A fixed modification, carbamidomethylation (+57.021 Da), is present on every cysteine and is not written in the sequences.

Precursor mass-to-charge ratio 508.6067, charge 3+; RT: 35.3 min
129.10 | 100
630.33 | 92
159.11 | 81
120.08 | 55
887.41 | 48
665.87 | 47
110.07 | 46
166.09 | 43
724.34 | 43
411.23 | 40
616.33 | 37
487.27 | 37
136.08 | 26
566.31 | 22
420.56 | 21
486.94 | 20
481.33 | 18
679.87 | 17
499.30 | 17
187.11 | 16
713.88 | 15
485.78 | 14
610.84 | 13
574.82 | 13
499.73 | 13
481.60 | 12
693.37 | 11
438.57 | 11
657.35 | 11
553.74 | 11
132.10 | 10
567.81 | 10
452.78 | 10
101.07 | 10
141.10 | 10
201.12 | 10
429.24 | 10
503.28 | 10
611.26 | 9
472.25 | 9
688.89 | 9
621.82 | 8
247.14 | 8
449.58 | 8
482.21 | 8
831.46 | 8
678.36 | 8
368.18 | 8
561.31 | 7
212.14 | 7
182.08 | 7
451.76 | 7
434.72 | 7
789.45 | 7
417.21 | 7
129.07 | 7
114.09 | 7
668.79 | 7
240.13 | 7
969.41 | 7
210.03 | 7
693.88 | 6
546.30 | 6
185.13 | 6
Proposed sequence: PAARPAEPRGQQVF
Certainty: 0.99
Could also be: nothing close
Modifications: none
Monoisotopic mass: 1522.8005 Da
Precursor mass error: -1.4 ppm
Cleavages seen: 8 of 13
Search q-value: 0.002
From protein: cGMP-dependent 3',5'-cyclic phosphodiesterase (PDE2A, O00408)
Taxon: Homo sapiens
Order not shown by the fragments: R4-P5, A6-E7, P8-Q11
Assigned peaks: 101.07 is imm. Q; 120.08 is imm. F; 141.10 is a2; 166.09 is y1; 212.14 is a3; 240.13 is b3; 247.14 is b5++; 566.31 is b11++; 621.82 is b12-NH3++; 630.33 is b12++; 678.36 is y12++; 679.87 is b13++; 693.37 is b7; 713.88 is y13++; 831.46 is y7

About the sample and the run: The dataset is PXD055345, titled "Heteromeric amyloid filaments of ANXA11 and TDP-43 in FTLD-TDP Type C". Species: Homo sapiens. The peptides result from digestion with chymotrypsin. The measurements used Q Exactive Plus as the mass spectrometer and HCD for fragmentation.